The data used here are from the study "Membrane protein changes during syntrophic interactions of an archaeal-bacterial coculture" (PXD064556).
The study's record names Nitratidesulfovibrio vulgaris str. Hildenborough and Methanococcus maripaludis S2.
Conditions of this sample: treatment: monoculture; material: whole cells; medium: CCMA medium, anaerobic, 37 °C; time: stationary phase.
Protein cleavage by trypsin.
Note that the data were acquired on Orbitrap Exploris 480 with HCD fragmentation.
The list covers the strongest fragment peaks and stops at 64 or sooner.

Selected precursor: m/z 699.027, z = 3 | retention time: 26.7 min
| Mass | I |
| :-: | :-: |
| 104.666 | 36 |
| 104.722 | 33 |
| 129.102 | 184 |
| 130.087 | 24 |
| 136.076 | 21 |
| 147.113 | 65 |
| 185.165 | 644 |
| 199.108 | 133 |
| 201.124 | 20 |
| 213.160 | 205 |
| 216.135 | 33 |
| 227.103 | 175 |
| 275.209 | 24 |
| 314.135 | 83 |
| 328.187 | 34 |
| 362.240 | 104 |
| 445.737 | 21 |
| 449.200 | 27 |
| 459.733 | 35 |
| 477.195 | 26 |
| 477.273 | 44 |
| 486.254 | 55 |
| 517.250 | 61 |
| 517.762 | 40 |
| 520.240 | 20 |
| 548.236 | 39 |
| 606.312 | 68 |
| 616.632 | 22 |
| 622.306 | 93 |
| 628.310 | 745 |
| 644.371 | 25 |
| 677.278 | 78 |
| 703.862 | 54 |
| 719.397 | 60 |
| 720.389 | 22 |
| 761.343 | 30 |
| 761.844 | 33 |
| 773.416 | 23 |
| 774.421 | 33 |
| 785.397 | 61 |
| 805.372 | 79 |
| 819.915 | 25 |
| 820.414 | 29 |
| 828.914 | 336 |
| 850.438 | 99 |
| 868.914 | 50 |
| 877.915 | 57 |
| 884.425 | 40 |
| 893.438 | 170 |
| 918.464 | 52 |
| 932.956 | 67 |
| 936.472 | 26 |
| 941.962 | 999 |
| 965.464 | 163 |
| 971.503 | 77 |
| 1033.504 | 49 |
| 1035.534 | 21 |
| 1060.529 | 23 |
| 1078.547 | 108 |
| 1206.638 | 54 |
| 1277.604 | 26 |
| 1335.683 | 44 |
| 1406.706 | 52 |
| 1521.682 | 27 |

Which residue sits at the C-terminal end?
K (lysine).

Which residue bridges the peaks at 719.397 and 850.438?
They sit 131.041 apart, and that matches methionine (M) (residue mass 131.040).

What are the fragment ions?
  941.962 y16^2
  628.310 y16^3
  185.165 a2
  828.914 y14^2
  213.160 b2
  129.102 y1-H2O
  227.103 PE internal
  893.438 y15^2
  965.464 y8
  199.108 PE-CO internal
  1078.547 y9
  362.240 y3
  850.438 y7
  314.135 PES internal
  677.278 PESYAE internal
  606.312 y5
  932.956 y16-H2O^2
  147.113 y1
  785.397 y13^2
  719.397 y6
  486.254 EKID internal
  1206.638 y10
  703.862 y12^2
  1335.683 y11
  477.273 y4
  884.425 y15-H2O^2
  548.236 PESYA internal
  216.135 SK internal
  820.414 y14-H2O^2 iso1
  819.915 y14-H2O^2
  275.209 y2
  130.087 y1-NH3
  1060.529 y9-H2O
  136.076 immonium Y

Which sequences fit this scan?
VIPESYAEKIDMLEDSKK
Certainty: 99%
Alternatives: nothing close